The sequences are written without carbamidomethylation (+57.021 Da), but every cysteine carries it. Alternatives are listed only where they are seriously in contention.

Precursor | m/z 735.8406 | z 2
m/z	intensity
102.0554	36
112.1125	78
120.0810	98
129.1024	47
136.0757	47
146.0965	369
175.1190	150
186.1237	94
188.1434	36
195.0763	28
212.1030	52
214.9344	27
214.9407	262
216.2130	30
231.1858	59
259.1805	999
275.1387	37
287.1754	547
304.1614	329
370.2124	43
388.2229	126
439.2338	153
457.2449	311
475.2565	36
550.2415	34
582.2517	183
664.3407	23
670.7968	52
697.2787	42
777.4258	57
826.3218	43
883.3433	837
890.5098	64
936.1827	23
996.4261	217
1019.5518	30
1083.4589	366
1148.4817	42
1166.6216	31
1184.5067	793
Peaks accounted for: 175.12: y1 +R, 304.16: y2 +E, 582.25: y4 +YD, 697.28: y5 +D, 826.32: y6 +E, 883.34: y7 +G, 996.43: y8 +I, 1083.46: y9 +S, 1184.51: y10 +T, 287.18: b2 +(+26)-IF, 388.22: b3 +T, 475.26: b4 +S, 370.21: b3-H2O, 457.24: b4-H2O, 112.11: a1, 259.18: a2, 102.06: imm. E, 120.08: imm. F, 136.08: imm. Y
Top candidate: (+26)-IFTSIGEDYDER
ID confidence: more likely than not
Neutral mass: 1469.667 Da

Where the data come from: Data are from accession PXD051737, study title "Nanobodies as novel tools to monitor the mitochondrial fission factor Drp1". The sample derives from Homo sapiens. Sample details: strain: HEK293; material: cell lysate pull-down (bound fraction); extract: nanotrap immunoprecipitation. Protein cleavage by trypsin. MS/MS acquired on Q Exactive HF. Processing: isotope clusters collapsed and converted to charge 1; other peaks left as measured.